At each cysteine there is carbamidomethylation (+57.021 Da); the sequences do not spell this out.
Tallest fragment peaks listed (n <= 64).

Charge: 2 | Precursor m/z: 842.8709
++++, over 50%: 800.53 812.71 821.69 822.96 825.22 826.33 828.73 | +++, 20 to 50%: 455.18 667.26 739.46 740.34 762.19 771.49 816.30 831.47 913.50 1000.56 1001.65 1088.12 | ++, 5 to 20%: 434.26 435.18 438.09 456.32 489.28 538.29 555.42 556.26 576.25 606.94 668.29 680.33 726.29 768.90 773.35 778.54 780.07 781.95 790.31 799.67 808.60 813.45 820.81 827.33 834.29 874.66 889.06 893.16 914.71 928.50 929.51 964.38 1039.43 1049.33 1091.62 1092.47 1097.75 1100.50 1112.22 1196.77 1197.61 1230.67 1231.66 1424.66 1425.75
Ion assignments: 489.28 = y4, 576.25 = y5, 739.46 = y6, 826.33 = y7, 913.50 = y8, 1000.56 = y9, 1230.67 = y11, 455.18 = b3, 556.26 = b4, 1424.66 = b12, 538.29 = b4-H2O, 667.26 = b5-H2O, 928.50 = b8-H2O, 456.32 = b3 isotope, 668.29 = b5-H2O isotope, 827.33 = y7 isotope, 1231.66 = y11 isotope
Ranking:
- [+43.0058]-TYFTESSSYSDINK (prob. 0.85)
PTMs: carbamylation on the N-terminus
Chemical formula: C73H105N17O29
Precursor error: +0.5 ppm
Intensity explained: 26%
Cleavages seen: 9 of 13
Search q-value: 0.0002
Precursor neutral mass: 1683.727 Da
Residues the ladder does not order: T1-F3, D11-I12, N13-K14

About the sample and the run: The sample derives from Bacillus subtilis subsp. subtilis str. 168. Conditions of this sample: strain: 168 trp+; material: cells; extract: Lys-C digest; method: LTQ Orbitrap Elite, CID. Acquired with CID fragmentation. Expect fragment mass errors of up to 0.5 m/z.